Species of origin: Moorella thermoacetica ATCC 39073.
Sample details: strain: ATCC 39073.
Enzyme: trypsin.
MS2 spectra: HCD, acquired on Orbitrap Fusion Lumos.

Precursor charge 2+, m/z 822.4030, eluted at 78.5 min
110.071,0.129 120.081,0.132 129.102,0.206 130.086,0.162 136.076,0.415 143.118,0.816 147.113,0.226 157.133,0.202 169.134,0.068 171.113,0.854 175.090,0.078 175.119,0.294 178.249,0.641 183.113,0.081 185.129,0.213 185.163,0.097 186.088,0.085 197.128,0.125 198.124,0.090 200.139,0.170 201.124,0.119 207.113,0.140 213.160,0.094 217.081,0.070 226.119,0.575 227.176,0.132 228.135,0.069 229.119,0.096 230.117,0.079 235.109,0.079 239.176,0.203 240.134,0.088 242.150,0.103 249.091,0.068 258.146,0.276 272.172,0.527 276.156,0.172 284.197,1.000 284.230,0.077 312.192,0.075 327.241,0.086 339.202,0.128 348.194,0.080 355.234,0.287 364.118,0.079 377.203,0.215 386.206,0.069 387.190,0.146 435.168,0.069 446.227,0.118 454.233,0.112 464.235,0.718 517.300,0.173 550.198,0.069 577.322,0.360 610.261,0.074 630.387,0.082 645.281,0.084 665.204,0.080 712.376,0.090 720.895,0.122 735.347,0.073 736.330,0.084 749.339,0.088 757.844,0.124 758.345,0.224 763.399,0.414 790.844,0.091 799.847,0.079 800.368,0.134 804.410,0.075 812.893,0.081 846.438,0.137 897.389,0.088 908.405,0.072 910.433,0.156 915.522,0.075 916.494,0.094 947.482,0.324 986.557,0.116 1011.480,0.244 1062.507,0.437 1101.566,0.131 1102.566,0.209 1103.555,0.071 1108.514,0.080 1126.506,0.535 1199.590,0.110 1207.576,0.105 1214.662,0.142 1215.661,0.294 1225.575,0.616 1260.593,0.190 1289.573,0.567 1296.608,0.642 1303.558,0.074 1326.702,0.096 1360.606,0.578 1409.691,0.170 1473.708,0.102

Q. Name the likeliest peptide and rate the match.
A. AVIAYDTM(+15.99)WLSTEK, confident

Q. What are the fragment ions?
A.
mz,ion
129.102,y1-18
130.086,y1-17
136.076,imm(Y)
143.118,a2
147.113,y1
157.133,internal IA-28
171.113,b2
183.113,internal LS-18
185.129,internal IA
185.163,internal VI-28
201.124,internal LS
207.113,internal AY-28
213.160,internal VI
217.081,internal DT
235.109,internal AY
249.091,internal TM(+15.99)
258.146,y2-18
276.156,y2
284.197,b3
327.241,a4
348.194,internal IAY
355.234,b4
364.118,internal DTM(+15.99)
377.203,y3
435.168,internal TM(+15.99)W
446.227,y4-18
464.235,y4
550.198,internal DTM(+15.99)W
577.322,y5
763.399,y6
846.438,y7-64
910.433,y7
947.482,y8-64
1011.480,y8
1062.507,y9-64
1126.506,y9
1225.575,y10-64
1289.573,y10
1296.608,y11-64
1360.606,y11
1409.691,y12-64

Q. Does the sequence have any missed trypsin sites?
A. None were missed.

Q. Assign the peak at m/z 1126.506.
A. Identity of m/z 1126.506: y9 - the last 9 residues (DTMWLSTEK), charge 1+.

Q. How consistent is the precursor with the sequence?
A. The deviation from the calculated m/z of 822.4029 is +0.1 ppm.

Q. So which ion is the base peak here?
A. At m/z 284.197 the ion is b3, which denotes the first 3 residues (AVI), charge 1+.